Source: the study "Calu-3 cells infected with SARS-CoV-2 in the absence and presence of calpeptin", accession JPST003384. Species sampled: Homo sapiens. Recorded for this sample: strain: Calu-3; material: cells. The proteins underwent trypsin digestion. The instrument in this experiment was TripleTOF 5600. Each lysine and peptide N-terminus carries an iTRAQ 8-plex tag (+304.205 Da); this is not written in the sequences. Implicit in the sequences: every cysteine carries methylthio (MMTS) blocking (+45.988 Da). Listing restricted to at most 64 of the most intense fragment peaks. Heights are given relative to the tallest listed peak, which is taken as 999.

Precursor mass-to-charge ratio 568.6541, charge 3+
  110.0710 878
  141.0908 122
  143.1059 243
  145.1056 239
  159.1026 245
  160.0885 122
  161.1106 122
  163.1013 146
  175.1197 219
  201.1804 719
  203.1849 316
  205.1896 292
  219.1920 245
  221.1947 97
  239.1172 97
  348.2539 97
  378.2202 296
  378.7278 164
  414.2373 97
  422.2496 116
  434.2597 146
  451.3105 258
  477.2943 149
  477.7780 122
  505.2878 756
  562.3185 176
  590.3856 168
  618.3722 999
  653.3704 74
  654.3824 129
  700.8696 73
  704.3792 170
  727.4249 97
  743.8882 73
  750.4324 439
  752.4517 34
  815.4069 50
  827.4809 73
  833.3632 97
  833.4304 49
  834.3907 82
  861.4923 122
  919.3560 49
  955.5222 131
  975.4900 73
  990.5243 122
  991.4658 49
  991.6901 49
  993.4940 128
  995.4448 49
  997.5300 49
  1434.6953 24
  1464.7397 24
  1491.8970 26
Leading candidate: AEIHAQPSDK
Assignment confidence: probable
Modified residues: only the fixed ones; Elemental formula: C60[13C]14H122N20[15N]2O23; Error: -3.5 ppm; Matched intensity: 42%; Backbone bonds with an ion: 6 of 9; Neutral mass: 1702.940 Da
Fragment assignments: 110.0710 imm. H, 348.2539 a1, 378.2202 b4(2+), 451.3105 y1, 477.2943 a2, 477.7780 b6(2+), 505.2878 b2, 590.3856 a3, 618.3722 b3, 653.3704 y3, 750.4324 y4